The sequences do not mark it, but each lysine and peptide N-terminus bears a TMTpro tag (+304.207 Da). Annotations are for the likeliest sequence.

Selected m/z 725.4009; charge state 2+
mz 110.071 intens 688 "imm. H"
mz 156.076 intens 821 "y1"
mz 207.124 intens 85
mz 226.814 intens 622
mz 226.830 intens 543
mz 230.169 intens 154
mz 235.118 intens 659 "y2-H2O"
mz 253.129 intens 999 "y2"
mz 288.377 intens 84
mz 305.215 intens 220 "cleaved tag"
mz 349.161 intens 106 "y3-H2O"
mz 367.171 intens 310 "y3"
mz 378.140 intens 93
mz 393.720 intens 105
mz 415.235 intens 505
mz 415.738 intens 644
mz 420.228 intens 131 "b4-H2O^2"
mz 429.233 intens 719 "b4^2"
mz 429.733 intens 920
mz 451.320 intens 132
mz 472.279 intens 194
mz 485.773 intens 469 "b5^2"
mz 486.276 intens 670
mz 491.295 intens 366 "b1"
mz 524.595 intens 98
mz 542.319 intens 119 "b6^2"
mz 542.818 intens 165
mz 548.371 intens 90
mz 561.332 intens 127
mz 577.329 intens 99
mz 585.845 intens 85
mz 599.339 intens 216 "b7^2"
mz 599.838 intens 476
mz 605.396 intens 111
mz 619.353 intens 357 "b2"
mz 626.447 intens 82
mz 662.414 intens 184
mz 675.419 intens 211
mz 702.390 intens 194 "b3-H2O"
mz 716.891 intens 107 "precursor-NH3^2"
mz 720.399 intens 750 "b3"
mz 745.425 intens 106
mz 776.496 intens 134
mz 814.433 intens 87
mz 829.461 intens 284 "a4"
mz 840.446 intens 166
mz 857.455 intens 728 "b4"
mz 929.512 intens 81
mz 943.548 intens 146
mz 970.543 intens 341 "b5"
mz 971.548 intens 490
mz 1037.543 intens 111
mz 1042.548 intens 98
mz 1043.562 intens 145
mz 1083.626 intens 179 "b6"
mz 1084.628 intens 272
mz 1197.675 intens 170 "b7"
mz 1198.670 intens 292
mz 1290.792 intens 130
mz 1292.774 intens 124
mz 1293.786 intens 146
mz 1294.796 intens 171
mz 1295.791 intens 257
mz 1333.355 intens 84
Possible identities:
* WQTHLINPH 0.99
Modified residues: only the fixed ones | Monoisotopic mass: 1448.7849 Da | Measured neutral mass: 1448.787 Da | Termini: one end was not made by the enzyme

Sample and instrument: The digesting enzyme was trypsin. Data acquired on Orbitrap Fusion Lumos.